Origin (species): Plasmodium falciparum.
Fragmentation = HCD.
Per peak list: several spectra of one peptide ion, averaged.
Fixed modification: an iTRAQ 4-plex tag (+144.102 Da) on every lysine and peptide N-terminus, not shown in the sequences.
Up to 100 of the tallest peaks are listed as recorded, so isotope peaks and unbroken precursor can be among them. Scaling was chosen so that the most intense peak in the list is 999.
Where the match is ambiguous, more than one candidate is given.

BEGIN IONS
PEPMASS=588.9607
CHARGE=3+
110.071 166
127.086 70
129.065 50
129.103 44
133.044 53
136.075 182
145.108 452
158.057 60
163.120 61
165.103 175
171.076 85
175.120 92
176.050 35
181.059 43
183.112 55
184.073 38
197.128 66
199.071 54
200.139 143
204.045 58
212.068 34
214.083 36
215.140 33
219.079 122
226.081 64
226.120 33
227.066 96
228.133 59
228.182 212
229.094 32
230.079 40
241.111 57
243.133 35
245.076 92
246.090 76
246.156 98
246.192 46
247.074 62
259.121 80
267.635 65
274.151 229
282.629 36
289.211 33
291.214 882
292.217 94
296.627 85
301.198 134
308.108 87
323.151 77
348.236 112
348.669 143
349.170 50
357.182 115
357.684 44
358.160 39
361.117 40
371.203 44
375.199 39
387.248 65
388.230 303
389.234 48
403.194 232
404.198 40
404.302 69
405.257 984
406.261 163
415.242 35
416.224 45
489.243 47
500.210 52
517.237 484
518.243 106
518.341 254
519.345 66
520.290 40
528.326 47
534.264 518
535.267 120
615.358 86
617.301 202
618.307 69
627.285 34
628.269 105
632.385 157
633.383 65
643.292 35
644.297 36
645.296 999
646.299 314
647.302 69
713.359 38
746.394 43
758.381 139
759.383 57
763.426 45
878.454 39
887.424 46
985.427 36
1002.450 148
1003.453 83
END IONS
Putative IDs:
1) EENQIEDMNINK, probability 99%
Formula: C67[13C]6H121N19[15N]2O27S
Order not shown by the fragments: none
Matched peaks:
645.296	b4
405.257	y2
291.214	y1
517.237	b3
145.108	tag ion
646.299	b4 M+1
388.230	y2-NH3
518.341	y3
403.194	b2
274.151	b1
617.301	a4
406.261	y2 M+1
632.385	y4
1002.450	b7
200.139	internal-NI-CO
758.381	b5
219.079	internal-DM-CO
518.243	b3 M+1
628.269	b4-NH3
246.156	a1
227.066	internal-ED-H2O
292.217	y1 M+1
245.076	internal-ED
615.358	y4-NH3
1003.453	b7 M+1
246.090	internal-MN
647.302	b4 M+2
618.307	a4 M+1
519.345	y3 M+1
387.248	y2-H2O
633.383	y4 M+1
247.074	internal-DM
228.133	internal-NI
759.383	b5 M+1
500.210	b3-NH3
389.234	y2-NH3 M+1
489.243	a3
887.424	b6
763.426	y5
361.117	internal-DMN
404.198	b2 M+1
878.454	y6
375.199	a2
358.160	internal-IED
985.427	b7-NH3
243.133	internal-IE
627.285	b4-H2O
215.140	internal-IE-CO